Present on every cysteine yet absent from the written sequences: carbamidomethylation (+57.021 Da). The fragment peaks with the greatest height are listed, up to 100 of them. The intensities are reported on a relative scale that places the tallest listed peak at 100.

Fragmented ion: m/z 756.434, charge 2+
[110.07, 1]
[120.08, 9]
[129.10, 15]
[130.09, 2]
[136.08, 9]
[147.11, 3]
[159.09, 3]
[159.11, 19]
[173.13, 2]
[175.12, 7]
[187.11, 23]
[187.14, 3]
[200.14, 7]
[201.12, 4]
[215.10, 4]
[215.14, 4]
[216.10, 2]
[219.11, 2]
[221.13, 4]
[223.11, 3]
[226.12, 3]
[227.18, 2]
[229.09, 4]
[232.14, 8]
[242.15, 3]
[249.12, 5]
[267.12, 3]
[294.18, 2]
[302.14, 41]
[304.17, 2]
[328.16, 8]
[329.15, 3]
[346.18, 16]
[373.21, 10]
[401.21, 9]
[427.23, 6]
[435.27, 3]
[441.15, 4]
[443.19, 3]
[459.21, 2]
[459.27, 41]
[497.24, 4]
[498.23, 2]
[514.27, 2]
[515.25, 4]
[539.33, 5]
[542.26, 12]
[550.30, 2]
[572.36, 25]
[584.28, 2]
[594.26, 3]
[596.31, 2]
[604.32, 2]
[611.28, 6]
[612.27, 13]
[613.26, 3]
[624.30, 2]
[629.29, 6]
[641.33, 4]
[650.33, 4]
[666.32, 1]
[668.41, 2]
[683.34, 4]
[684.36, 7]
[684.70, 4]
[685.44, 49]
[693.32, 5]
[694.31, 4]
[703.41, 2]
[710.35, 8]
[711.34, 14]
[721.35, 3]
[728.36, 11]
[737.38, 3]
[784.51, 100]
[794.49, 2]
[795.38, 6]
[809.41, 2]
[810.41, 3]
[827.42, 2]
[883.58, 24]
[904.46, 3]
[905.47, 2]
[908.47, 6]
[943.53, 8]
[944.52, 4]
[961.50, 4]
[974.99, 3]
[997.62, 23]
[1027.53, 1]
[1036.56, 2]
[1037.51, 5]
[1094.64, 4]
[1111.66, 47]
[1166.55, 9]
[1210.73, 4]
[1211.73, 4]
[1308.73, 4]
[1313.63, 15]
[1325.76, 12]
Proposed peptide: SVDVNNVVLILNGR, almost certain
Calculated monoisotopic mass: 1510.8467 Da
Species: Homo sapiens
Peak assignments:
175.12 → y1
232.14 → y2
346.18 → y3
459.27 → y4
572.36 → y5
685.44 → y6
784.51 → y7
883.58 → y8
997.62 → y9
1111.66 → y10
1210.73 → y11
1325.76 → y12
187.11 → b2
302.14 → b3
401.21 → b4
515.25 → b5
629.29 → b6
728.36 → b7
668.41 → y6-NH3
1094.64 → y10-NH3
1308.73 → y12-NH3
497.24 → b5-H2O
498.23 → b5-NH3
611.28 → b6-H2O
612.27 → b6-NH3
710.35 → b7-H2O
711.34 → b7-NH3
809.41 → b8-H2O
810.41 → b8-NH3
159.11 → a2
373.21 → a4
215.10 → VD internal
227.18 → LI internal
229.09 → NN internal
328.16 → VNN internal
329.15 → DVN internal
427.23 → VNNV internal
443.19 → DVNN internal
1211.73 → y11 M+1

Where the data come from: The material is from Homo sapiens. Spectra were acquired by HCD fragmentation.